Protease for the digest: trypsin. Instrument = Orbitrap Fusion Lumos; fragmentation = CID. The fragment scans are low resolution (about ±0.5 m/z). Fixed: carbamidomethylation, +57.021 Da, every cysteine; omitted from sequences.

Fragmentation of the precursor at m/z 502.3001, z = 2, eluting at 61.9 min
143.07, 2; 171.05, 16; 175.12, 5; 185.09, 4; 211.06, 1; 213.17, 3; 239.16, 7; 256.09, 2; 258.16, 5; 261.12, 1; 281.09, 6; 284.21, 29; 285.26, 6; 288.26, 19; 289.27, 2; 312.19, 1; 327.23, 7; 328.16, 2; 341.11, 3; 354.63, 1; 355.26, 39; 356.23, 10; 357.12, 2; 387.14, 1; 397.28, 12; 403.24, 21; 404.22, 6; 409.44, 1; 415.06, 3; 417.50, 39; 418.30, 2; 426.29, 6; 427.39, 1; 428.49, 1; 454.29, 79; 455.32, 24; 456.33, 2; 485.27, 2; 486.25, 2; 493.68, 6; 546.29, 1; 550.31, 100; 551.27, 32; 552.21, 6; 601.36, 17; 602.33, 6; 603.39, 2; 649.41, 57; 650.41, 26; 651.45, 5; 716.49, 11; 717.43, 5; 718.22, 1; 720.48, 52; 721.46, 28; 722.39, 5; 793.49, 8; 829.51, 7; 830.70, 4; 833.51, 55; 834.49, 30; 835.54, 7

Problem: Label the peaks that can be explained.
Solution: 175.12 [y1 +R], 288.26 [y2 +L], 403.24 [y3 +D], 550.31 [y4 +F], 649.41 [y5 +V], 720.48 [y6 +A], 833.51 [y7 +L], 417.50 [y7^2], 171.05 [b2 +AV], 284.21 [b3 +L], 355.26 [b4 +A], 454.29 [b5 +V], 601.36 [b6 +F], 716.49 [b7 +D], 829.51 [b8 +L], 143.07 [a2], 327.23 [a4], 426.29 [a5], 356.23 [b4+i], 404.22 [y3+i], 455.32 [b5+i], 551.27 [y4+i], 602.33 [b6+i], 650.41 [y5+i], 717.43 [b7+i], 721.46 [y6+i], 830.70 [b8+i], 834.49 [y7+i]

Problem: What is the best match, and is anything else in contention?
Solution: AVLAVFDLR [0.99]